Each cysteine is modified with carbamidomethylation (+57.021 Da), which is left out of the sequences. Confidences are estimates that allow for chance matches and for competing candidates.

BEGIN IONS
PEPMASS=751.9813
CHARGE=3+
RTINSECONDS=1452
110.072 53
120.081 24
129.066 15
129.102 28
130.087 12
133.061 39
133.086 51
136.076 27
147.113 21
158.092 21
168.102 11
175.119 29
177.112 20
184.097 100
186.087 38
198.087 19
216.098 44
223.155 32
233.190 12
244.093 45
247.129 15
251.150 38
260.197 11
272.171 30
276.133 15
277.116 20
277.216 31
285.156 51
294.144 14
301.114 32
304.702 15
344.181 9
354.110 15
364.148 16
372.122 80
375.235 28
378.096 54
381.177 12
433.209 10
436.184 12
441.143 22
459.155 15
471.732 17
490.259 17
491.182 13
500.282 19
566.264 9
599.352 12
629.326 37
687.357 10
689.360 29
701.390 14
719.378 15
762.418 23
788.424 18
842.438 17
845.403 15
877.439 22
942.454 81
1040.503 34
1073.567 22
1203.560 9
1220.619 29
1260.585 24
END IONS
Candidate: DDM[Oxidation]IFEDCGNVPSEPK[Succinyl]ER - fairly confident, 90%
PTMs: oxidation on M3 and succinylation on K16 | Elemental formula: C92H140N24O38S2 | Calculated monoisotopic mass: 2252.9202 Da | Mass error: +0.8 ppm | Intensity explained: 17% | Bond coverage: 6 of 17 | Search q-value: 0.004 | Source protein: Sodium/potassium-transporting ATPase subunit beta-1 (Atp1b1, P14094) | Precursor neutral mass: 2252.922 Da
Peak identities: 942.454 y7, 378.096 b3, 629.326 y4, 175.119 y1, 120.081 imm F, 158.092 y1-NH3, 471.732 y7(2+), 845.403 y6, 491.182 b4

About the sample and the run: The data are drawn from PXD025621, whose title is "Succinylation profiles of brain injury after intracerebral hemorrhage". The material is from Mus musculus. Experimental condition: strain: C57BL/6; material: brain tissue; treatment: sham (saline injection); time: 3 days after surgery; extract: succinyllysine-enriched peptides. Proteins were digested with trypsin. These are HCD spectra acquired on Q Exactive HF.